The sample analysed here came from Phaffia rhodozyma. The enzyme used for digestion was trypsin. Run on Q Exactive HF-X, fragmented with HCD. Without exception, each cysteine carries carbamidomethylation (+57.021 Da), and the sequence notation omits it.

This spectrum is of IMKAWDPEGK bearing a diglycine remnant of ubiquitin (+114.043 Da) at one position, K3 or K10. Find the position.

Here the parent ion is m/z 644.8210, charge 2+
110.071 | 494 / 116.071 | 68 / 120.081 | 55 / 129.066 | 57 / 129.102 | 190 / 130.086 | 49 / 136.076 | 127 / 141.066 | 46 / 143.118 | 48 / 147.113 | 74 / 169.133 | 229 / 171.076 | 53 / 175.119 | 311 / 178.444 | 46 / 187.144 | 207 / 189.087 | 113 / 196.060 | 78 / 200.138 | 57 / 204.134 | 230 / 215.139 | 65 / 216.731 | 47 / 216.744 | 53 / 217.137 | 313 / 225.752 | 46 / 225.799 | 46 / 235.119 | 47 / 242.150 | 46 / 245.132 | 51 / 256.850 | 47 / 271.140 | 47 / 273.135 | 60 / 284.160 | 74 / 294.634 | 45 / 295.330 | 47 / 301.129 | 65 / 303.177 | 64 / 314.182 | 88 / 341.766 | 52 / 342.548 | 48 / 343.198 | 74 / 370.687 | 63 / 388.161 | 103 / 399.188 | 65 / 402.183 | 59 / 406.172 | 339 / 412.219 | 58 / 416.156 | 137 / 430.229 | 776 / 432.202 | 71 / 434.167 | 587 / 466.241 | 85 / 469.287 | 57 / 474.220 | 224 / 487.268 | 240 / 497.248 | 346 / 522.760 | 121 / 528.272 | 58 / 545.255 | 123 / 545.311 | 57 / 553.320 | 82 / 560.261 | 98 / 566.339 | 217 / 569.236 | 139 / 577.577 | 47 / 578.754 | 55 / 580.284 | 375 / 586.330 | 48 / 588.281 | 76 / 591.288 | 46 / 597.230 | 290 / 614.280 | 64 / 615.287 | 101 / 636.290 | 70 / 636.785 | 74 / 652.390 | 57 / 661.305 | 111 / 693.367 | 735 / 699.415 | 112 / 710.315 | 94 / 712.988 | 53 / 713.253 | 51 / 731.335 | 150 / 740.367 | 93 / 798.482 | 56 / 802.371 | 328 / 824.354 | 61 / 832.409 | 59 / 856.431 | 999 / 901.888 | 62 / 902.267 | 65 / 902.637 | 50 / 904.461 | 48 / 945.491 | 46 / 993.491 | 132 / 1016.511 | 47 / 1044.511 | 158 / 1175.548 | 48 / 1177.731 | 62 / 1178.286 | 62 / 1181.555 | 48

Take y(4) at 430.229, b(3) at 487.268 and y(7) at 802.371: this evidence fits K3 and not K10. K3 carries the modification: IMK(+114.04)AWDPEGK.

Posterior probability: 99%
Annotation:
147.113,y(1)
204.134,y(2)
430.229,y(4)
545.255,y(5)
273.135,y(5)^2+
731.335,y(6)
802.371,y(7)
1044.511,y(8)
522.760,y(8)^2+
1175.548,y(9)
588.281,y(9)^2+
245.132,b(2)
487.268,b(3)
129.102,y(1)-18
130.086,y(1)-17
412.219,y(4)-18
217.137,a(2)
615.287,internal K(+114.04)AWD